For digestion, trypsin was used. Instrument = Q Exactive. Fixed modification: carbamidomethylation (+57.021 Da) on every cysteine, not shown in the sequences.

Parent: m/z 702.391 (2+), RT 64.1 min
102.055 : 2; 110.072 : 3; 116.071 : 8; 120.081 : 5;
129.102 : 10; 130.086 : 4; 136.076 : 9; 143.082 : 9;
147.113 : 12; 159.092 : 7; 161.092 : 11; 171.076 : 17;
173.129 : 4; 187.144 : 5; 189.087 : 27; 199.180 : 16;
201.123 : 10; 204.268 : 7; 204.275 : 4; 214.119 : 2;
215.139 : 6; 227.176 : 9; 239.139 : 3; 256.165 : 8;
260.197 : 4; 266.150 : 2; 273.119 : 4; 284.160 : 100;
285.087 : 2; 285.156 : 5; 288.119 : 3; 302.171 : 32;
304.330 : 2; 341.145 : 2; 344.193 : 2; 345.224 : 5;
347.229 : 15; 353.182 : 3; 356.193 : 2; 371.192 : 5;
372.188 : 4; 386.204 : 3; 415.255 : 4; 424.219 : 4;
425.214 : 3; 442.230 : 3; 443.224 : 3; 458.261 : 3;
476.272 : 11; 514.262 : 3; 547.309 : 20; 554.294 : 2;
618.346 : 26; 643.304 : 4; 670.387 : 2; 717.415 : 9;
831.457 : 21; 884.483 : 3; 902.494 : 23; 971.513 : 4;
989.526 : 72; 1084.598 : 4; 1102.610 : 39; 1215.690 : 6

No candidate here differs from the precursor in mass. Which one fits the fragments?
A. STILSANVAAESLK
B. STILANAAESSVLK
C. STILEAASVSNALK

STILSANVAAESLK, option A.

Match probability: 99%
Peak labels: 102.055 E immonium, 129.102 y1-18, 130.086 y1-17, 143.082 internal-AA, 147.113 y1, 161.092 a2, 171.076 b2-18, 173.129 internal-LS-28, 187.144 internal-TI-28, 189.087 b2, 199.180 internal-IL-28, 201.123 internal-LS, 214.119 internal-NV, 215.139 internal-TI, 227.176 internal-IL, 260.197 y2, 273.119 internal-SAN, 284.160 b3-18, 285.156 internal-ANV, 288.119 internal-AES, 302.171 b3, 347.229 y3, 356.193 internal-ANVA, 371.192 internal-VAAE, 372.188 internal-SANV, 386.204 internal-LSAN, 415.255 b4, 458.261 y4-18, 476.272 y4, 547.309 y5, 618.346 y6, 717.415 y7, 831.457 y8, 884.483 y9-18, 902.494 y9, 971.513 y10-18, 989.526 y10, 1084.598 y11-18, 1102.610 y11, 1215.690 y12